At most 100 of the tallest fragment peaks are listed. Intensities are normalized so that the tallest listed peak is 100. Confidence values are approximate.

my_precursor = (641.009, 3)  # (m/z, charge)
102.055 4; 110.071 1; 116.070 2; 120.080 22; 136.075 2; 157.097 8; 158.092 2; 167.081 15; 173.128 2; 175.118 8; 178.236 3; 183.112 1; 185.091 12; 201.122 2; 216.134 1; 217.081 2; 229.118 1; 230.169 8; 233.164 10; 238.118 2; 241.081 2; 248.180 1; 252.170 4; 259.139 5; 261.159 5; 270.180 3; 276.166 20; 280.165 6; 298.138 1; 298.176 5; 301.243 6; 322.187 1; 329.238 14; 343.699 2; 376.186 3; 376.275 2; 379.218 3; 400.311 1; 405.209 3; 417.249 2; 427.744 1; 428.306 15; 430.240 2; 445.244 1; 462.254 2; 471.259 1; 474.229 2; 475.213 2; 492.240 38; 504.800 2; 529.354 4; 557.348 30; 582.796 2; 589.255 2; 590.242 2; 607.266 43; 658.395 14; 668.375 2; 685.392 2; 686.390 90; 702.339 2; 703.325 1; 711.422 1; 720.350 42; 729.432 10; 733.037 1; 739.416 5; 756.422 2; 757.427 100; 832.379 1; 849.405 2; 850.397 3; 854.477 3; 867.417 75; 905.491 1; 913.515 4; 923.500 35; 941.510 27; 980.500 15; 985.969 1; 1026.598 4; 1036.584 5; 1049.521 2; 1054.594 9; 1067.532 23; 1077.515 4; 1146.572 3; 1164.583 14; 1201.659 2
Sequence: [+229.1629]-VVEEAPSIFLDSETR
Match probability: 0.99
Alternatives: nothing close
Mods: a TMT 6/10/11-plex tag on the N-terminus
Elemental formula: C82[13C]4H138N19[15N]O29
Calculated mass: 1920.0043 Da
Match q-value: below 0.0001
From protein: Propionyl-CoA carboxylase alpha chain, mitochondrial (PCCA, A0ABI7WMW2)
Organism: Felis catus
Residues the ladder does not order: none
Peak identities: 175.118 is y1, 276.166 is y2, 405.209 is y3, 492.240 is y4, 607.266 is y5, 720.350 is y6, 867.417 is y7, 980.500 is y8, 1067.532 is y9, 1164.583 is y10, 582.796 is y10 2+, 329.238 is b1, 428.306 is b2, 557.348 is b3, 686.390 is b4, 757.427 is b5, 854.477 is b6, 941.510 is b7, 1054.594 is b8, 1201.659 is b9, 158.092 is y1-NH3, 259.139 is y2-NH3, 474.229 is y4-H2O, 475.213 is y4-NH3, 589.255 is y5-H2O, 590.242 is y5-NH3, 702.339 is y6-H2O, 703.325 is y6-NH3, 849.405 is y7-H2O, 850.397 is y7-NH3, 1049.521 is y9-H2O, 1146.572 is y10-H2O, 668.375 is b4-H2O, 739.416 is b5-H2O, 923.500 is b7-H2O, 1036.584 is b8-H2O, 301.243 is a1, 400.311 is a2, 529.354 is a3, 658.395 is a4, 729.432 is a5, 913.515 is a7, 1026.598 is a8, 157.097 is PS-CO internal, 167.081 is PS-H2O internal, 173.128 is SI-CO internal, 183.112 is SI-H2O internal, 185.091 is PS internal, 201.122 is SI internal, 217.081 is SE internal, 229.118 is VE internal, 233.164 is IF-CO internal, 261.159 is IF internal, 280.165 is PSI-H2O internal, 298.138 is EAP internal, 298.176 is PSI internal, 376.186 is FLD internal, 445.244 is PSIF internal, 102.055 is imm(E), 120.080 is imm(F), 230.169 is cleaved tag

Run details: Sample from Felis catus. Recorded for this sample: material: kidney cortex. Peptides were produced with trypsin as the protease. The measurements were made on Orbitrap Fusion Lumos.